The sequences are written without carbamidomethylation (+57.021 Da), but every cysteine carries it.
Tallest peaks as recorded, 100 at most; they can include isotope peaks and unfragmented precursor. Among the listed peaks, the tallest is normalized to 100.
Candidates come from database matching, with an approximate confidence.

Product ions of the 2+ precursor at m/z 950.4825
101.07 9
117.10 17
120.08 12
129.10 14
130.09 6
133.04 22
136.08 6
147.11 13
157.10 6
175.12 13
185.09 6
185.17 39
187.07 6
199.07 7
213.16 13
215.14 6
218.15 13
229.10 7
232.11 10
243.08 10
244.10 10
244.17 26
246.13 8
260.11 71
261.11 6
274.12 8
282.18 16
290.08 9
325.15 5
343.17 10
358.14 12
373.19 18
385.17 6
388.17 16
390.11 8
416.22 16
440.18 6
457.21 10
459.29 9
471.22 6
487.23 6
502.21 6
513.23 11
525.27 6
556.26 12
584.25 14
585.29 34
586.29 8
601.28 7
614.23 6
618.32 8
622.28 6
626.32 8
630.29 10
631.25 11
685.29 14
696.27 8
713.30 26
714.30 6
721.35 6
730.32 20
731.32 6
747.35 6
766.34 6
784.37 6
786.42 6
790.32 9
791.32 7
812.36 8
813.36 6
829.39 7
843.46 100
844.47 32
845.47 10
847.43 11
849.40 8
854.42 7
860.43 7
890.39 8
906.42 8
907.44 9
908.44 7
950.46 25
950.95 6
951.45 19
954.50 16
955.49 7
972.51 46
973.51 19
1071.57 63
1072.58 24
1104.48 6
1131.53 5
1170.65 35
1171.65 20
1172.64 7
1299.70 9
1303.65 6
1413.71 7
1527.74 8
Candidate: VCINNEVVEPSAEQIAK, probability 99%
Mass error: +5.1 ppm; From protein: Histamine N-methyltransferase (HNMT, P50135); Location: 81-97; Species: Homo sapiens; Measured neutral mass: 1898.950 Da; Residues the ladder does not order: V1-C2, P10-E13, Q14-I15
Peak labels: imm(Q) at 101.07; y1-H2O at 129.10; y1-NH3 at 130.09; imm(C(cam)) at 133.04; y1 at 147.11; internal-PS-CO at 157.10; internal-PS at 185.09; y2 at 218.15; internal-NN at 229.10; a2 at 232.11; internal-CI-CO at 246.13; b2 at 260.11; b2+i at 261.11; internal-CI at 274.12; internal-NEV-H2O at 325.15; internal-NEV at 343.17; internal-NNE at 358.14; b3 at 373.19; internal-EPSA at 385.17; internal-CIN at 388.17; internal-NNEV at 457.21; y4 at 459.29; internal-INNE at 471.22; b4 at 487.23; internal-PSAEQ at 513.23; b5-NH3 at 584.25; b5 at 601.28; internal-PSAEQI at 626.32; b6-NH3 at 713.30; b6-NH3+i at 714.30; b6 at 730.32; b6+i at 731.32; b7-NH3 at 812.36; b7-NH3+i at 813.36; b7 at 829.39; y8 at 843.46; y8+i at 844.47; y9-H2O at 954.50; y9-NH3 at 955.49; y9 at 972.51; y9+i at 973.51; y10 at 1071.57; y10+i at 1072.58; y11 at 1170.65; y11+i at 1171.65; y11+2i at 1172.64; y12 at 1299.70

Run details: The specimen is from Homo sapiens. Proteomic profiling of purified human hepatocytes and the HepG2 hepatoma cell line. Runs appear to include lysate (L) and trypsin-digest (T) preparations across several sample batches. Sample details: method: Q Exactive, LC-MS/MS. For these spectra the fragmentation method was HCD.